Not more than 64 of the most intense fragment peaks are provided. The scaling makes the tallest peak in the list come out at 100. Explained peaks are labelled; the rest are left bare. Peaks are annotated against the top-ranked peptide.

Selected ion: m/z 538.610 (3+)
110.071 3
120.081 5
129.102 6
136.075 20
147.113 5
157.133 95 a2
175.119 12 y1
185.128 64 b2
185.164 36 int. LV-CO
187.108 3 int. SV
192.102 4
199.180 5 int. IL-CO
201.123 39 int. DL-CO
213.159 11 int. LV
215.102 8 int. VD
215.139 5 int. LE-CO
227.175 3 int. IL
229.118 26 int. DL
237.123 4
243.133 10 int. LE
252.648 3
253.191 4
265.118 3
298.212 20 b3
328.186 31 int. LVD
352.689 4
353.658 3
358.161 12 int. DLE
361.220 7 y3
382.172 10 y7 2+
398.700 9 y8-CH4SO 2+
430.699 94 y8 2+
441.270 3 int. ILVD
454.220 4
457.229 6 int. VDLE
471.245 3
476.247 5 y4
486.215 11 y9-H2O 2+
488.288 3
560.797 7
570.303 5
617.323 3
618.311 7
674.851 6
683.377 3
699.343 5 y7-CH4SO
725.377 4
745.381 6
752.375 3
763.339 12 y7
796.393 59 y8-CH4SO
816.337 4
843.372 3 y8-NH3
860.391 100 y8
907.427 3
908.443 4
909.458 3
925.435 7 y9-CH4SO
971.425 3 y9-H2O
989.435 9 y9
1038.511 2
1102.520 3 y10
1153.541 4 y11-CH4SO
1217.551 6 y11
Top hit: AILVDLEPGT[Dehydrated]M[Oxidation]DSVR (prob. 0.85)
Modifications: dehydration on T10 and oxidation on M11; Calculated mass: 1612.8131 Da; Matched intensity: 85%; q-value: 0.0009; Residues the ladder does not order: A1-I2, G9-M11, S13-V14

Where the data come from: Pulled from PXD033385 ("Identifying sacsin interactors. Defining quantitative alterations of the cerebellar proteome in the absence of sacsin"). Species listed for the study: Homo sapiens and Mus musculus. Experimental condition: strain: C57BL/6; material: cerebellum; genotype: wild type; extract: whole tissue lysate (8 M urea); method: Orbitrap Exploris 480. The digesting enzyme was trypsin. Peptides were fragmented with HCD.